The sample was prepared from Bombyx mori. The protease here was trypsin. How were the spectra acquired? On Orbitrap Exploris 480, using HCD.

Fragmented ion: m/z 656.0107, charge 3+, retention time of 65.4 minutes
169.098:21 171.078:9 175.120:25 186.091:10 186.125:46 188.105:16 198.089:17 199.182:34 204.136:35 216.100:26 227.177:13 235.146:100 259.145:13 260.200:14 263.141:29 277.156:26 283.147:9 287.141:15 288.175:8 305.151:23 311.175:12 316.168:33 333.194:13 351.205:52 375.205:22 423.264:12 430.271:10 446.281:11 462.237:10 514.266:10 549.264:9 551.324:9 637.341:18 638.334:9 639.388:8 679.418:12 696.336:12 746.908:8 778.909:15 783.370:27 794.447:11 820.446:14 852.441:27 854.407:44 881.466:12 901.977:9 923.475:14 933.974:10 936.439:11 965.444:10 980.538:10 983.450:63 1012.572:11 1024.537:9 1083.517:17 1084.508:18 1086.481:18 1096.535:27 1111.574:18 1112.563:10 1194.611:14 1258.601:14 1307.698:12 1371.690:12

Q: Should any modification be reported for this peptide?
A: The answer is yes: carbamidomethylation on K4 and oxidation on M6.

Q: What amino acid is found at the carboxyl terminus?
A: Lysine (K).

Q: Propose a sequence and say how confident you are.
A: VYFK(+57.02)IM(+15.99)STEDKQYLK
How sure: very likely, 90%

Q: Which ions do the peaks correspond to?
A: 235.146 = a2, 260.200 = y2, 263.141 = b2, 423.264 = y3, 446.281 = int FK(+57.02)I, 551.324 = y4, 679.418 = y5, 746.908 = y12-CH4SO²⁺, 778.909 = y12²⁺, 794.447 = y6, 820.446 = y13-CH4SO²⁺, 852.441 = y13²⁺, 901.977 = y14-CH4SO²⁺, 933.974 = y14²⁺, 1024.537 = y8, 1111.574 = y9, 1194.611 = y10-CH4SO, 1258.601 = y10, 1307.698 = y11-CH4SO, 1371.690 = y11

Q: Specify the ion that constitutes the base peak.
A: The peak at m/z 235.146 belongs to a2, i.e. the first 2 residues (VY), charge 1+, minus CO.

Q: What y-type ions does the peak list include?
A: y2, y3, y4, y5, y6, y8, y9, y10, y11, y12, y13 and y14.